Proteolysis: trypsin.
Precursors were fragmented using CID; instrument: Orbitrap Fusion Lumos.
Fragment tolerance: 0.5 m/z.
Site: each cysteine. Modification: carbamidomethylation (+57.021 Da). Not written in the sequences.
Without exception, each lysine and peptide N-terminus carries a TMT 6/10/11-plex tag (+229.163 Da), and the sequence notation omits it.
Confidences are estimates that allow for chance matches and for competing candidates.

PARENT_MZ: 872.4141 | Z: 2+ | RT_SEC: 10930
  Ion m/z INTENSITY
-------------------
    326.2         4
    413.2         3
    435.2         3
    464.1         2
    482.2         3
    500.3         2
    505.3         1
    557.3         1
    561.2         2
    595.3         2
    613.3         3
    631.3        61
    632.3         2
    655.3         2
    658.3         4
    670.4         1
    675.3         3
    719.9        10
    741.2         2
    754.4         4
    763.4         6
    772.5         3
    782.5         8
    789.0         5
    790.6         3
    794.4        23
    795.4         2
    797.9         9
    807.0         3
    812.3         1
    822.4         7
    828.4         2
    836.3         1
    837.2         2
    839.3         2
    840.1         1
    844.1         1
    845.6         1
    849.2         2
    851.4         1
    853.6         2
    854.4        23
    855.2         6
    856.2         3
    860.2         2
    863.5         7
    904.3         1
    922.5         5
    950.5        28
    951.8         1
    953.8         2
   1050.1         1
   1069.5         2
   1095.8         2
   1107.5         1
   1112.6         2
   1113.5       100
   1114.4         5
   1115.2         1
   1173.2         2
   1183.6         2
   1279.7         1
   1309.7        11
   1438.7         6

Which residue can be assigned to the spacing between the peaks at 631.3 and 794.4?
It works out to 163.1, which fits tyrosine (Y) (residue mass 163.1).

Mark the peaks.
y4 at 435.2, y6 +PV at 631.3, y7 +Y at 794.4, y9 +FQ at 1069.5, b4 at 675.3, b5 +F at 822.4, b6 +Q at 950.5, b7 +Y at 1113.5, b9 +PV at 1309.7, b10 +E at 1438.7, y6-H2O at 613.3, b4-NH3 at 658.3, precursor-H2O 2+ at 863.5, y6 13C at 632.3, y7 13C at 795.4, b7 13C at 1114.4

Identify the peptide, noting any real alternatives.
DSENFQYPVESSL
Probability: 99%